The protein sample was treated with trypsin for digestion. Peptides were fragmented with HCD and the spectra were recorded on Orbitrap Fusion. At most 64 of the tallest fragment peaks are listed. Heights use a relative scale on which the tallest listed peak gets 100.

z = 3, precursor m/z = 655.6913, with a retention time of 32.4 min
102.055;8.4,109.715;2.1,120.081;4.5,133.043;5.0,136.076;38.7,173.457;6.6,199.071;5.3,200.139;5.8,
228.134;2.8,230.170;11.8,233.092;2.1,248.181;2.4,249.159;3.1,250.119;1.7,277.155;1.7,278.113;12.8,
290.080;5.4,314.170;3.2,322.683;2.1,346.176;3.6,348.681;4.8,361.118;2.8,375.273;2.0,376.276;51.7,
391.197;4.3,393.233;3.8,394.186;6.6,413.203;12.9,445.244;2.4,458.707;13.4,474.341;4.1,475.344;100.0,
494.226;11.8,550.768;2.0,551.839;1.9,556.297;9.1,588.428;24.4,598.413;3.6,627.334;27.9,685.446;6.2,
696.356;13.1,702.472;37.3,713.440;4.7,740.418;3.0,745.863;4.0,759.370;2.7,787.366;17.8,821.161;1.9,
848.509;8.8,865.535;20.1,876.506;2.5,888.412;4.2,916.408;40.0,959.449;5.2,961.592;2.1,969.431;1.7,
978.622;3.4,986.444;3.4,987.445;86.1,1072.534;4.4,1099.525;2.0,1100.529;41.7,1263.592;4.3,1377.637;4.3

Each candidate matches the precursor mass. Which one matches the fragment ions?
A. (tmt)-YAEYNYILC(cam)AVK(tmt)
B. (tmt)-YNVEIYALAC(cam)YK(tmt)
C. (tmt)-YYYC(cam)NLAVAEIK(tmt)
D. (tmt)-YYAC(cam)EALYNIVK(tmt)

D, which is (tmt)-YYAC(cam)EALYNIVK(tmt).

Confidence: 0.99
Peaks accounted for:
- 376.28: y1
- 475.34: y2
- 588.43: y3
- 702.47: y4
- 865.54: y5
- 978.62: y6
- 393.23: b1
- 556.30: b2
- 627.33: b3
- 787.37: b4
- 916.41: b5
- 987.45: b6
- 1100.53: b7
- 1263.59: b8
- 1377.64: b9
- 685.45: y4-NH3
- 848.51: y5-NH3
- 961.59: y6-NH3
- 969.43: b6-H2O
- 759.37: a4
- 888.41: a5
- 959.45: a6
- 1072.53: a7
- 200.14: int NI-CO
- 228.13: int NI
- 249.16: int LY-CO
- 250.12: int YN-CO
- 277.16: int LY
- 278.11: int YN
- 290.08: int C(cam)E
- 314.17: int EAL
- 361.12: int AC(cam)E
- 391.20: int LYN
- 102.06: imm. E
- 133.04: imm. C(cam)
- 136.08: imm. Y
- 230.17: intact tag